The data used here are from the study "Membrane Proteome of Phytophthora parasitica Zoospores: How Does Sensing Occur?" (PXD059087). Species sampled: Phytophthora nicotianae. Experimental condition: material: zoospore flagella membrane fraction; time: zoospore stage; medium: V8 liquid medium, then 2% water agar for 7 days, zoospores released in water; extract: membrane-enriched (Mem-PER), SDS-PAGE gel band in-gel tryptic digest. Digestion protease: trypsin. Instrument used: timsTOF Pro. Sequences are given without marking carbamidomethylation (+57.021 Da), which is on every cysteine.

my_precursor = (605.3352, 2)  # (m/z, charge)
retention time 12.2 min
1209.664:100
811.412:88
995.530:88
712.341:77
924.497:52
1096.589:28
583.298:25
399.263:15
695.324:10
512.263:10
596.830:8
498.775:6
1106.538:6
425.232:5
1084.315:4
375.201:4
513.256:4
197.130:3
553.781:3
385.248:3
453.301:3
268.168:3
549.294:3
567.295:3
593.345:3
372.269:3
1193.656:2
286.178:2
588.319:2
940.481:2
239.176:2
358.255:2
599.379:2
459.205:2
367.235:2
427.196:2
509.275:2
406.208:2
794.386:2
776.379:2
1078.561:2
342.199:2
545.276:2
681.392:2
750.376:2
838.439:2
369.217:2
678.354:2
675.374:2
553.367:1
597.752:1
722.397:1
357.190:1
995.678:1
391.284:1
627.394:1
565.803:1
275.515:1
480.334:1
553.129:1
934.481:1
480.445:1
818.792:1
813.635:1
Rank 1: LTALVEAHAER - 99%
Formula: C52H88N16O17
Calculated monoisotopic mass: 1208.6513 Da
Error: +3.7 ppm
Matched intensity: 82%
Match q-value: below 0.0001
Precursor neutral mass: 1208.656 Da
Order taken from the database: A9-R11
Fragment matches:
375.20 → y3
512.26 → y4
583.30 → y5
712.34 → y6
811.41 → y7
406.21 → y7++
924.50 → y8
995.53 → y9
1096.59 → y10
286.18 → b3
399.26 → b4
357.19 → y3-H2O
794.39 → y7-NH3
1078.56 → y10-H2O
197.13 → b2-H2O
268.17 → b3-H2O
509.28 → b10-H2O++
1209.66 → parent
385.25 → internal-TALV